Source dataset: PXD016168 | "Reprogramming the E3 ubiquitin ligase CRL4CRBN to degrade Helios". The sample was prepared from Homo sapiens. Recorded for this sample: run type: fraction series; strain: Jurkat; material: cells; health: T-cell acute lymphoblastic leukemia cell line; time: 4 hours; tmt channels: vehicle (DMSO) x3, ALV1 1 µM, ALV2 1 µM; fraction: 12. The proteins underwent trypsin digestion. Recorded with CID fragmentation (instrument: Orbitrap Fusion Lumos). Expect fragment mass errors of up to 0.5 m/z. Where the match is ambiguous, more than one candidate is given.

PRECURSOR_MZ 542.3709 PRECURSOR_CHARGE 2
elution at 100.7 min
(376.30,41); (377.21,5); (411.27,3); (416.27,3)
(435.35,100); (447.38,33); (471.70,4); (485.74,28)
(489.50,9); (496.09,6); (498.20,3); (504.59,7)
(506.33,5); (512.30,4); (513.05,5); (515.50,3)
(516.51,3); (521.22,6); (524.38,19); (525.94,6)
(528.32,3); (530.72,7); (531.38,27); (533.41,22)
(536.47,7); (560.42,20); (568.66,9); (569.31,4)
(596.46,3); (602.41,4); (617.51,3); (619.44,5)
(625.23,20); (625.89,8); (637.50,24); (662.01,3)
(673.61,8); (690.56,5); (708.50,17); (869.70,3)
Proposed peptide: LTPVLLAK[TMT6plex] (confidence 99%)
Molecular formula: C49[13C]4H95N10[15N]O12
Calculated mass: 1082.7266 Da
Mass error: +0.6 ppm
Intensity explained: 68%
Bond coverage: 6 of 7
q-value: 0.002
Protein: Dynactin subunit 2 (DCTN2, Q13561)
Residues: 133-140
Organism: Homo sapiens
Order not shown by the fragments: P3-V4
What each peak is:
y1 376.30
y2 447.38
y3 560.42
y4 673.61
y6 869.70
y6^2 435.35
y7^2 485.74
b4 411.27
b5 524.38
b6 637.50
b7 708.50
b5-H2O 506.33
b6-H2O 619.44
b7-H2O 690.56
precursor-H2O^2 533.41
y1 iso1 377.21